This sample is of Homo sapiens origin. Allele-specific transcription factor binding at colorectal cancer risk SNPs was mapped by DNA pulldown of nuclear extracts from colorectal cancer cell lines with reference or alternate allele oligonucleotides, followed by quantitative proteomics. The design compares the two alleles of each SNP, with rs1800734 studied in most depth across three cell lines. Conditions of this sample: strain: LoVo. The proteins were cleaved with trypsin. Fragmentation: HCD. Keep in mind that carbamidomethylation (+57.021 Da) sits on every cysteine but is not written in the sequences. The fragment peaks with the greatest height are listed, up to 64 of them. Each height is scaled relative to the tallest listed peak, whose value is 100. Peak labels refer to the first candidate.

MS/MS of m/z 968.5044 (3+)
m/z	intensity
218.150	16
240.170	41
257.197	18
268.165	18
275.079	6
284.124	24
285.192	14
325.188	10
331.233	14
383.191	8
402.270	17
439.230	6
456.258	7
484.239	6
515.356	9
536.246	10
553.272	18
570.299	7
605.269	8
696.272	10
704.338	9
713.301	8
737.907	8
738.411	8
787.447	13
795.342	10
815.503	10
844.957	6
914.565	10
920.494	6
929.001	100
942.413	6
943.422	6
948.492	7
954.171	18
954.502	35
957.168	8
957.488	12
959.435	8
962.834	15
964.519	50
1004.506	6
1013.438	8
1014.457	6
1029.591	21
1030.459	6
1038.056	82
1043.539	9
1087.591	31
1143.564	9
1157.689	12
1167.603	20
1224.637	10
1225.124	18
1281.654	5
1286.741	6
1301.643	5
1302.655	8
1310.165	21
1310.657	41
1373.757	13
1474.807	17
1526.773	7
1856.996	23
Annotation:
y2 +AK 218.150
y3 +L 331.233
y4 +A 402.270
y5 +L 515.356
y8 +QTA 815.503
y9 +V 914.565
y10 +D 1029.591
y11 +K 1157.689
y12 +E 1286.741
y13 +S 1373.757
y14 +T 1474.807
y14²⁺ 737.907
y15²⁺ +V 787.447
y16²⁺ +D 844.957
y18 +PA 1856.996
y18²⁺ 929.001
y19²⁺ +A 964.519
y20²⁺ +F 1038.056
y21²⁺ +V 1087.591
y22²⁺ +C 1167.603
y23²⁺ +N 1224.637
y24²⁺ +N 1281.654
y25²⁺ +G 1310.165
b2 +[Carbamyl]-KL 285.192
b4 +GN 456.258
b5 +N 570.299
y18-NH3²⁺ 920.494
y25-NH3²⁺ 1301.643
b2-NH3 268.165
b3-NH3 325.188
b4-NH3 439.230
b5-NH3 553.272
b6-NH3 713.301
b8-NH3 959.435
a2 257.197
p-NH3³⁺ 962.834
int. NC 275.079
int. PAD 284.124
int. PADV 383.191
int. PADVT 484.239
y14²⁺+i 738.411
y25²⁺+i 1310.657
Assignment: [Carbamyl]-KLGNNCVFAPADVTSEKDVQTALALAK (confidence 98%)
Share of listed intensity explained: 74%
Protein match: 3-hydroxyacyl-CoA dehydrogenase type-2 (HSD17B10, Q99714)
Residues: 53-79
Protein's organism: Homo sapiens
Residues the ladder does not order: K1-L2, P10-A11, Q20-A22, A26-K27